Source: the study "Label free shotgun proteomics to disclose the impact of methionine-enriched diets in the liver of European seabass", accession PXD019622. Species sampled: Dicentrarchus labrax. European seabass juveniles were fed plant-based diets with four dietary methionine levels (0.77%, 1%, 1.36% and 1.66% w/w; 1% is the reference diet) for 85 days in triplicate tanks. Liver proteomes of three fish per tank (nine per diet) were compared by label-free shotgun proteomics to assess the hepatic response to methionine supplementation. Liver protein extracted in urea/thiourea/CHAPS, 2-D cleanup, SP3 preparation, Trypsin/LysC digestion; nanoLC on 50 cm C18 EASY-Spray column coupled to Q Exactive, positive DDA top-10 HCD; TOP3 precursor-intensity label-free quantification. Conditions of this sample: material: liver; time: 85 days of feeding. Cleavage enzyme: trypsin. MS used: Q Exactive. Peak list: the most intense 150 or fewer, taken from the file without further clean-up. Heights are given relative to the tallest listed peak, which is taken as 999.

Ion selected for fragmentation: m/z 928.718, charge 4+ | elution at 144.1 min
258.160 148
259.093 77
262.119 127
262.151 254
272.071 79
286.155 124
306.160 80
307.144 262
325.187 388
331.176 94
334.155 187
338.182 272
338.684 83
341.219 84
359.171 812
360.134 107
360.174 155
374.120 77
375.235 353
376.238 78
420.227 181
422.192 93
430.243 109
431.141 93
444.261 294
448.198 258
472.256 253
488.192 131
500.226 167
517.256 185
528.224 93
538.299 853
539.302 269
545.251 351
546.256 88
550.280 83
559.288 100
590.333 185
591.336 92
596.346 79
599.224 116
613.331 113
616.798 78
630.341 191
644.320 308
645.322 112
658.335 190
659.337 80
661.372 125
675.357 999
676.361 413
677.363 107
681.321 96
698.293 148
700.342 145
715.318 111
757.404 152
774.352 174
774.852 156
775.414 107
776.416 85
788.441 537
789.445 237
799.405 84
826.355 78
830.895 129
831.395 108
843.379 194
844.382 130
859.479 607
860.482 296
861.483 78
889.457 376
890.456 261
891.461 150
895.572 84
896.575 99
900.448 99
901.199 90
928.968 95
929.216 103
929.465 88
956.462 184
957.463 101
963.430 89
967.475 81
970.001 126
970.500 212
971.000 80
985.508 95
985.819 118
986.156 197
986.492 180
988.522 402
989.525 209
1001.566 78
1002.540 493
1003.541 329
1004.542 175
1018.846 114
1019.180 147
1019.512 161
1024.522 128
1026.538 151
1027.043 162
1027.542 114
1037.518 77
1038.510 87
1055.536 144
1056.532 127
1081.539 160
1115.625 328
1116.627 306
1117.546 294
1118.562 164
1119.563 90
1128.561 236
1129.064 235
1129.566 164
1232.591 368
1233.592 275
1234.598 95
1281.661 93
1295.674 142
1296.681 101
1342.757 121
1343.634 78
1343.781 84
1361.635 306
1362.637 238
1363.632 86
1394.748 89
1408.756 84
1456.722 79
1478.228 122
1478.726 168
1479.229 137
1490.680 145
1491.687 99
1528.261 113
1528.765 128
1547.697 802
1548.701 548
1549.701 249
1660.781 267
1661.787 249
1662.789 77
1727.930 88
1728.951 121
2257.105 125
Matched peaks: 258.160 -> WV-28 internal, 259.093 -> EE internal, 262.119 -> NF internal, 262.151 -> y2, 286.155 -> WV internal, 306.160 -> FW-28 internal, 325.187 -> b3, 334.155 -> FW internal, 338.182 -> y5^2+, 338.684 -> y5^2+ iso1, 359.171 -> PNF internal, 360.174 -> PNF internal iso1, 374.120 -> EED internal, 375.235 -> y3, 376.238 -> y3 iso1, 430.243 -> y7^2+, 431.141 -> GEED internal, 444.261 -> a4, 448.198 -> NFW internal, 472.256 -> b4, 538.299 -> y4, 539.302 -> y4 iso1, 545.251 -> PNFW internal, 546.256 -> PNFW internal iso1, 550.280 -> y9-18^2+, 559.288 -> y9^2+, 616.798 -> y10^2+, 630.341 -> a5, 644.320 -> PNFWV internal, 645.322 -> PNFWV internal iso1, 658.335 -> b5, 659.337 -> b5 iso1, 675.357 -> y5, 676.361 -> y5 iso1, 677.363 -> y5 iso2, 681.321 -> y11^2+, 757.404 -> b6, 774.352 -> y13^2+, 774.852 -> y13^2+ iso1, 788.441 -> y6, 789.445 -> y6 iso1, 830.895 -> y14^2+, 831.395 -> y14^2+ iso1, 859.479 -> y7, 860.482 -> y7 iso1, 861.483 -> y7 iso2, 900.448 -> y31^4+, 970.001 -> b17^2+, 970.500 -> b17^2+ iso1, 971.000 -> b17^2+ iso2, 985.819 -> y26^3+, 986.156 -> y26^3+ iso1, 986.492 -> y26^3+ iso2, 988.522 -> y8, 989.525 -> y8 iso1, 1018.846 -> y27^3+, 1019.180 -> y27^3+ iso1, 1019.512 -> y27^3+ iso2, 1026.538 -> b18^2+, 1027.043 -> b18^2+ iso1, 1027.542 -> b18^2+ iso2, 1128.561 -> y20^2+, 1129.064 -> y20^2+ iso1, 1129.566 -> y20^2+ iso2, 1232.591 -> y10, 1233.592 -> y10 iso1, 1234.598 -> y10 iso2, 1343.634 -> y11-18, 1361.635 -> y11, 1362.637 -> y11 iso1, 1363.632 -> y11 iso2, 1478.228 -> y26^2+, 1478.726 -> y26^2+ iso1, 1479.229 -> y26^2+ iso2, 1490.680 -> y12, 1491.687 -> y12 iso1, 1547.697 -> y13, 1548.701 -> y13 iso1, 1549.701 -> y13 iso2, 1660.781 -> y14, 1661.787 -> y14 iso1, 1662.789 -> y14 iso2
Interpretation: IPNFWVTTFVNHPQVSALLGEEDEEALHYLSR
P(correct): 0.99
Chemical formula: C170H251N43O51
Theoretical neutral mass: 3710.8369 Da
Explained intensity: 66%
Cleavages seen: 20 of 31
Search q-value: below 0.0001
Order not fixed by the main ion series: P2-N3, T7-H12, P13-A17, S31-R32